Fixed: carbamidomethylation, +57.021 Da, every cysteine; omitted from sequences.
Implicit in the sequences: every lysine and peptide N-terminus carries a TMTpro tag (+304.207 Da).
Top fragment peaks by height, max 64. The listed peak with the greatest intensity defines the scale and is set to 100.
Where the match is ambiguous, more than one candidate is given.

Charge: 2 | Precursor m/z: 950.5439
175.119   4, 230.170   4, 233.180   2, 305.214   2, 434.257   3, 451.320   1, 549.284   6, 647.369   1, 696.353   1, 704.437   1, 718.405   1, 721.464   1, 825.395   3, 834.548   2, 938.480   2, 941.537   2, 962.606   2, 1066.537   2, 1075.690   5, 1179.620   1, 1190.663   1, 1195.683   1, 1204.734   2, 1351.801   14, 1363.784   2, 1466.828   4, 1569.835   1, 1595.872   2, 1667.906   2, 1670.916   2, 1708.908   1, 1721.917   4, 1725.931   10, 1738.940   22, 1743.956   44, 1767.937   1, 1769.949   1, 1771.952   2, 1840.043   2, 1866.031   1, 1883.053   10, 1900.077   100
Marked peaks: y1 +R 175.119, y3 +NK 721.464, y4 +L 834.548, y5 +Q 962.606, y6 +L 1075.690, y7 +E 1204.734, y8 +F 1351.801, y9 +D 1466.828, b1 +E 434.257, b2 +D 549.284, b3 +F 696.353, b4 +E 825.395, b5 +L 938.480, b6 +Q 1066.537, b7 +L 1179.620, y3-NH3 704.437, p-H2O++ 941.537, p 1900.077, cleaved tag 305.214
Ranking:
  EDFELQLNKR (99%)
Modified residues: only the fixed ones
Elemental formula: C72[13C]14H140N18[15N]4O25
Error: +1.1 ppm
Explained intensity: 57%
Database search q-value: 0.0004
Organism: Python bivittatus
Precursor neutral mass: 1899.073 Da
Order not fixed by the main ion series: N8-K9

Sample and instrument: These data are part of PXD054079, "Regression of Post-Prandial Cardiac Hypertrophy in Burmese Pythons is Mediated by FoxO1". Organism: Python bivittatus. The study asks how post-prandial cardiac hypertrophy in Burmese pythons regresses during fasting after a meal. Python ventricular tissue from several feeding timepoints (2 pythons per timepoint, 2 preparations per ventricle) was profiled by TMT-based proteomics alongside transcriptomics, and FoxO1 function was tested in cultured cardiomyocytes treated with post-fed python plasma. Conditions of this sample: material: heart ventricle tissue; mixed: pooled feeding timepoints (TMT multiplex). The protease here was trypsin. The mass spectrometer used for acquisition was Q Exactive HF-X. Peaks come from MaxQuant's processed lists, in which most multiply charged fragments are given as 1+.